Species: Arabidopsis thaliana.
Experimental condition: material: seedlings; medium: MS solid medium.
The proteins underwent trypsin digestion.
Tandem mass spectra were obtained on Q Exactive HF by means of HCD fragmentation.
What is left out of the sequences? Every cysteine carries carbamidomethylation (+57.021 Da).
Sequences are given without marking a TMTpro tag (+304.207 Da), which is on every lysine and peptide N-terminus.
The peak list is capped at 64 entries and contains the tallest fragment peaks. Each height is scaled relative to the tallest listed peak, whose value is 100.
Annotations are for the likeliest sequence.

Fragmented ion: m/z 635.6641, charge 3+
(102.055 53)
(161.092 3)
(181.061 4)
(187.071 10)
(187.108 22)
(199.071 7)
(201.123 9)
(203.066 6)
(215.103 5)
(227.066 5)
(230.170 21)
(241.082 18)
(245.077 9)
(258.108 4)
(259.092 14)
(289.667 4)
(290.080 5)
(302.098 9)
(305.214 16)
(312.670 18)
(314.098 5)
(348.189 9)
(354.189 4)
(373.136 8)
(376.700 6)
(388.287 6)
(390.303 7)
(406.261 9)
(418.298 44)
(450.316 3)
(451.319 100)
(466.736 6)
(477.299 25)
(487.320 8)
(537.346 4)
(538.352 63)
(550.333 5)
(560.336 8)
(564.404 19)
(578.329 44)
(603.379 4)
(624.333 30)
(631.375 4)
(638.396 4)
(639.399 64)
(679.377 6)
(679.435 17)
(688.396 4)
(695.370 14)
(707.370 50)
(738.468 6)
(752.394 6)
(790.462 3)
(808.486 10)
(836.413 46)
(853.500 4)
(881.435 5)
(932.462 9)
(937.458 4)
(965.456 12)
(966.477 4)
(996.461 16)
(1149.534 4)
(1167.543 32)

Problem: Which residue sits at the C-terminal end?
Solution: Lysine, symbol K.

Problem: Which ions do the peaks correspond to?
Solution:
451.32: y1+ +K
538.35: y2+ +S
639.40: y3+ +T
738.47: y4+ +V
853.50: y5+ +D
418.30: b1+ +L
578.33: b2+ +C
707.37: b3+ +E
836.41: b4+ +E
965.46: b5+ +E
390.30: a1+
550.33: a2+
679.38: a3+
937.46: a5+
187.11: internal DV-CO
201.12: internal VT
203.07: internal SD
215.10: internal DV
241.08: internal EE-H2O
259.09: internal EE
290.08: internal CE
102.06: imm. E
305.21: tag ion

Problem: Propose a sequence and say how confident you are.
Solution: {"LCEEESDVTSK": "firm"}
Further peaks fit a co-eluting peptide: TAM(+15.99)AGEDVEDIK (3+), giving b2+ 477.30, y2+ 564.40, b3+ 624.33, y3+ 679.44, b4+ 695.37, b5+ 752.39, b6+ 881.44, b7+ 996.46